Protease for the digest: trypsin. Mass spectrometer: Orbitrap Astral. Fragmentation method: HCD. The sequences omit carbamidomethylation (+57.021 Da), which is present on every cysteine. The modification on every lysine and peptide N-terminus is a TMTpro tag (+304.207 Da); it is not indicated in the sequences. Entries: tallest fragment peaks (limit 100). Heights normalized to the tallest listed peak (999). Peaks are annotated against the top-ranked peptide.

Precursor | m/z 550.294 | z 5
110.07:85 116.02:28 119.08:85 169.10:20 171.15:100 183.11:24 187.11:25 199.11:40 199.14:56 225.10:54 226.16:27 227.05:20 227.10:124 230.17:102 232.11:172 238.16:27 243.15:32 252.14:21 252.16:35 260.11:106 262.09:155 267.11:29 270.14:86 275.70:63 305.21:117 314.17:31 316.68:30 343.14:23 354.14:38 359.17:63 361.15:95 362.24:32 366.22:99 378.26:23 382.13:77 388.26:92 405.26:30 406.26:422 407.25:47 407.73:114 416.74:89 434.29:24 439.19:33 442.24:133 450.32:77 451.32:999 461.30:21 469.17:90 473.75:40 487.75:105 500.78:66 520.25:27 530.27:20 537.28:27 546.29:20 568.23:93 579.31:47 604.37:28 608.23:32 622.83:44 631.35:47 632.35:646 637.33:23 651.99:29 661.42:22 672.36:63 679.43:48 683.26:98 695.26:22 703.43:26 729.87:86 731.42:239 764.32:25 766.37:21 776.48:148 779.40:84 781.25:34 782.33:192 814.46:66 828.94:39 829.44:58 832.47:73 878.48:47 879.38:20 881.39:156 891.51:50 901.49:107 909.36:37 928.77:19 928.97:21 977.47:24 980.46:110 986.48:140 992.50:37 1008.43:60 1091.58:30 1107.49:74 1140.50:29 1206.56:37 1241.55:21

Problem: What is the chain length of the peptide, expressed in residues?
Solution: 19 residues.

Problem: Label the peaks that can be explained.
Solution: 110.07 [imm. H], 169.10 [int. VS-H2O], 171.15 [int. VV-CO], 187.11 [int. VS], 199.11 [int. PE-CO], 199.14 [int. VV], 225.10 [int. SH], 226.16 [y_1^2], 227.10 [int. PE], 232.11 [int. CV-CO], 260.11 [int. CV], 262.09 [int. TC], 267.11 [int. HE], 275.70 [y_2^2], 305.21 [cleaved tag], 314.17 [int. VVD], 343.14 [int. VTC-H2O], 354.14 [int. SHE], 359.17 [int. CVV], 361.15 [int. VTC], 378.26 [a_1], 382.13 [int. HED], 406.26 [b_1], 434.29 [y_1-NH3], 439.19 [int. DVSH], 451.32 [y_1], 469.17 [int. SHED], 579.31 [y_7^2], 604.37 [a_3], 622.83 [y_8^2], 632.35 [b_3], 661.42 [y_3-H2O], 672.36 [y_9^2], 679.43 [y_3], 703.43 [a_4], 729.87 [y_10^2], 731.42 [b_4], 776.48 [y_4], 779.40 [y_11^2], 814.46 [b_5-H2O], 828.94 [y_12^2], 829.44 [y_12^2 isotope], 832.47 [b_5], 878.48 [y_13^2], 891.51 [y_5], 928.97 [b_14^2], 977.47 [b_15-H2O^2], 986.48 [b_15^2], 992.50 [b_6], 1091.58 [b_7]

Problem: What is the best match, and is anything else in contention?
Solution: TPEVTCVVVDVSHEDPEVK - 99%

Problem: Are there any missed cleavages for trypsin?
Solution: It has none.

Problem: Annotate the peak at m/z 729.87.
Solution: What appears at m/z 729.87 is y_10^2, namely the last 10 residues (DVSHEDPEVK), charge 2+.

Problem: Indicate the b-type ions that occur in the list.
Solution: b1, b3, b4, b5, b6, b7, b14 and b15.